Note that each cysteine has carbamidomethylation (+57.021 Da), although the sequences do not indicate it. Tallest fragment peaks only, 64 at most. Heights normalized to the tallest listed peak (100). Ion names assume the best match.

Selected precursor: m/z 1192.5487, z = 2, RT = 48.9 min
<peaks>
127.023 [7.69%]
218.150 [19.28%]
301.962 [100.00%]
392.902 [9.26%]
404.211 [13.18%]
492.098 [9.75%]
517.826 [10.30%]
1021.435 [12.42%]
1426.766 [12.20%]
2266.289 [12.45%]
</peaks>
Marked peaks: y2 (218.15); y4 (404.21); y10 (1021.44)
Rank 1: SRLEEEYQTQVSGTDQEADAK
Assignment confidence: about even

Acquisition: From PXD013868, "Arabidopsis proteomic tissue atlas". The sample under study is from Arabidopsis thaliana. Enzyme used for proteolysis: trypsin. Acquired on Q Exactive HF with HCD.